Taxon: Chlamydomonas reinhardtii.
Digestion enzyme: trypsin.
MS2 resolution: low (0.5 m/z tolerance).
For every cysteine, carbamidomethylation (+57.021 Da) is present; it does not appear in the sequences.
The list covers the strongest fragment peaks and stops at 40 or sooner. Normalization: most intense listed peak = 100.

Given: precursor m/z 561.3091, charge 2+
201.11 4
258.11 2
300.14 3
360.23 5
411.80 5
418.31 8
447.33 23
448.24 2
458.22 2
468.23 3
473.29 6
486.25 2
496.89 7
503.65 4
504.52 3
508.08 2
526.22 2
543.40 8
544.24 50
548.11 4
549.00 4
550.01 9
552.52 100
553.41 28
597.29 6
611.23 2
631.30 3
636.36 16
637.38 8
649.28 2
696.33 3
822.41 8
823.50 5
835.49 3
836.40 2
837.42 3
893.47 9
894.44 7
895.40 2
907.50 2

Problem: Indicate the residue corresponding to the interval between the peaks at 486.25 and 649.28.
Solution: Gap: 163.03 | Match: tyrosine (Y) | Residue mass: 163.06

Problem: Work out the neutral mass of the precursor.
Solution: With 1.00728 as the proton mass, (m/z − 1.00728) × 2 = 1120.604 Da.

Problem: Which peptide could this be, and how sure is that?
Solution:
#1 EVAWYLGKR (prob. 0.99)

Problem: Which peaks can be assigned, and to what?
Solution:
a2	201.11
b3	300.14
y3	360.23
y6^2	411.80
y7^2	447.33
a4	458.22
b4-18	468.23
y4	473.29
b4	486.25
y8^2	496.89
precursor-18^2	552.52
b5-18	631.30
y5	636.36
y5 isotope	637.38
b5	649.28
y6	822.41
y6 isotope	823.50
y7	893.47